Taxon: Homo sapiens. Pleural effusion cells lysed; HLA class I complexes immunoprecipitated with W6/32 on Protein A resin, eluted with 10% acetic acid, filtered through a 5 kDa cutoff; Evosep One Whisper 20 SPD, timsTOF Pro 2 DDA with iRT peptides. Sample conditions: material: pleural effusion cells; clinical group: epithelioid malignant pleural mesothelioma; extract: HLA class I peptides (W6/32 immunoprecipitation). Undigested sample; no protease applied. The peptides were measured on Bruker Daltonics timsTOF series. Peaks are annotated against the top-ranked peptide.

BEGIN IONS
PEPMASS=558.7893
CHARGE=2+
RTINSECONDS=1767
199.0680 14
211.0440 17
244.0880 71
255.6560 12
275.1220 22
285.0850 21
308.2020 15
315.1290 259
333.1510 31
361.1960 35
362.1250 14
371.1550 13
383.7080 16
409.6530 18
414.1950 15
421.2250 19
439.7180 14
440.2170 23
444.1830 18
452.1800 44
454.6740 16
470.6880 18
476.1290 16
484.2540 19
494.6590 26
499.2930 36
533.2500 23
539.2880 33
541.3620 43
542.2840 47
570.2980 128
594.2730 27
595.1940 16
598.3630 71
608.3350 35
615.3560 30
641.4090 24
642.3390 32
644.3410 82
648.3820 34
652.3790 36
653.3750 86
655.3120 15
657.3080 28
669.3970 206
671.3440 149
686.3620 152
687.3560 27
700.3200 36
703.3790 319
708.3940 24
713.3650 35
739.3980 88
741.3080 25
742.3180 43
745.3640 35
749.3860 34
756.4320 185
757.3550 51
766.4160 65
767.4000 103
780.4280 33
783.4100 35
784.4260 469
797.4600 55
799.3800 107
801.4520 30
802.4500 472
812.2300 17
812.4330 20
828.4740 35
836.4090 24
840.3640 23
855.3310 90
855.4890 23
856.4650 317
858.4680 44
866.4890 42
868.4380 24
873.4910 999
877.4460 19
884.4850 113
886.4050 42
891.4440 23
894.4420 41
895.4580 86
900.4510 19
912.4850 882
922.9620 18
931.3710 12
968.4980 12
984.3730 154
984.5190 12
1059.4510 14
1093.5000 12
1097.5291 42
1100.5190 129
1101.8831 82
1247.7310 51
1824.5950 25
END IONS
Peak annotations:
- y2, 333.15
- y5, 703.38
- y6, 802.45
- y7, 873.49
- b2, 244.09
- b3, 315.13
- b4, 414.20
- b5, 570.30
- b6, 671.34
- b7, 784.43
- b8, 912.49
- y5-NH3, 686.36
- y7-H2O, 855.49
- y7-NH3, 856.47
- y8-NH3, 984.52
- b7-H2O, 766.42
- b7-NH3, 767.40
- b7-H2O++, 383.71
- b8-NH3, 895.46
- a7, 756.43
- a8, 884.49
- int RTLQ, 499.29
- y5-NH3 isotope, 687.36
Top hit: DQAVRTLQW
Assignment confidence: 0.99
Modifications: none; Calculated monoisotopic mass: 1115.5724 Da; Error: -7.4 ppm; Explained intensity: 63%; Cleavages seen: 7 of 8; Organism: Homo sapiens